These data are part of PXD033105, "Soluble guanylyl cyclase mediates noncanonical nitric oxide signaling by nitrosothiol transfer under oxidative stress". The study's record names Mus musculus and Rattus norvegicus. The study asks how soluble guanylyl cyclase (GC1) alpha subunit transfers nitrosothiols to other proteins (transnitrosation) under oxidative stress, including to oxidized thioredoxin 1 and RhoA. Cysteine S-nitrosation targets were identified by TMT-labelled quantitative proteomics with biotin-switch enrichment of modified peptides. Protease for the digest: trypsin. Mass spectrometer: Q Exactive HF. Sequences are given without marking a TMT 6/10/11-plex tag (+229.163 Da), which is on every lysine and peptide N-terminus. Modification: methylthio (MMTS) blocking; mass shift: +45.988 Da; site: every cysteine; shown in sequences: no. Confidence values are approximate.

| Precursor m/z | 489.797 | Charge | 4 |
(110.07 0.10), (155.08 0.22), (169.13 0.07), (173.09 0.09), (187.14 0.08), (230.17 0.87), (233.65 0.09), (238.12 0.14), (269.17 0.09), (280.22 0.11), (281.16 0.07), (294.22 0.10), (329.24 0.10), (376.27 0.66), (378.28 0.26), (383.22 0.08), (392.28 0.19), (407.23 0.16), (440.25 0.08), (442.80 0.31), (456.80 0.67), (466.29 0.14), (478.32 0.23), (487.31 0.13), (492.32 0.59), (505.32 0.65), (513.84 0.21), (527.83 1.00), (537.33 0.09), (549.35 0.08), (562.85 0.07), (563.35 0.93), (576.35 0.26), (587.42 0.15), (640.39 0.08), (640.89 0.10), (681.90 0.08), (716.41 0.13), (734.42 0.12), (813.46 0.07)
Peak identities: 376.27 y1+ +K, 505.32 y2+ +E, 576.35 y3+ +A, 734.42 y5+ +GT, 587.42 b1+ +K, 294.22 b1++, 392.28 b3++ +PV, 456.80 b4++ +E, 492.32 b5++ +A, 527.83 b6++ +A, 563.35 b7++ +A, 640.39 b9++ +PG, 487.31 y2-H2O+, 716.41 y5-H2O+, 813.46 y6-H2O+, 407.23 y6-H2O++, 681.90 b10-H2O++, 155.08 int. PG, 173.09 int. TA, 230.17 intact tag, 640.89 b9++ 13C
Best hit: KPVEAAAPGTAEK
Estimated confidence: 99%
Next best: none found
Modifications: only the fixed ones | Elemental formula: C79[13C]12H153N18[15N]3O25 | Source protein: Serpin H1 (Serpinh1, P29457) | Taxon: Rattus norvegicus | Precursor neutral mass: 1955.159 Da | Stretches of unproven order: P2-V3